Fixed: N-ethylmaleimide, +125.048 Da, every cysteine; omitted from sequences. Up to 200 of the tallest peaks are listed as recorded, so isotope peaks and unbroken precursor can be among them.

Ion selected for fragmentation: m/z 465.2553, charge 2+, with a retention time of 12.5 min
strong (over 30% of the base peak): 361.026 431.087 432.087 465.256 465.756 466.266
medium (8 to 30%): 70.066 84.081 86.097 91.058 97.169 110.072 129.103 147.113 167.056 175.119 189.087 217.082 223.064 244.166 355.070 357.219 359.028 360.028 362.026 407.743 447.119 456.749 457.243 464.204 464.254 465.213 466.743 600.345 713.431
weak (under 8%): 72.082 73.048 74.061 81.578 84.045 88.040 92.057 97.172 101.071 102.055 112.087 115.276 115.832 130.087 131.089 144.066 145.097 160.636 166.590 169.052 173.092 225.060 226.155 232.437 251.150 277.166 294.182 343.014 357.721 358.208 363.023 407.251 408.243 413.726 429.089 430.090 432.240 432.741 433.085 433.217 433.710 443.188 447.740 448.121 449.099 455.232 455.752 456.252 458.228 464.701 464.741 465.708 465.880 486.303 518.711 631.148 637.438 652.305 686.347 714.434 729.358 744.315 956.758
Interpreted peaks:
y1	147.113
y2	244.166
y3	358.208
y4	486.303
y5	600.345
y6	713.431
y6++	357.219
y7++	407.743
b2	217.082
b6	686.347
y1-H2O	129.103
y1-NH3	130.087
y2-H2O	226.155
a1	88.040
a2	189.087
precursor-H2O++	456.252
precursor++	465.256
P immonium	70.066
T immonium	74.061
K-NH3 immonium	84.081
L/I immonium	86.097
y6++ isotope	357.721
y7++ isotope	408.243
precursor++ isotope	465.756
y6 isotope	714.434
Best candidate: DTLNKNPK
P(correct): 99%
Chemical formula: C39H68N12O14; Bonds covered: 7 of 7; Taxon: Drosophila melanogaster; Measured neutral mass: 928.496 Da

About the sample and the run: The material is from Drosophila melanogaster. The sample: strain: S2R+; material: cells; genotype: control knockdown (lacZ dsRNA). The proteins had been digested by trypsin. Spectra were acquired by HCD fragmentation; the instrument was Q Exactive Plus.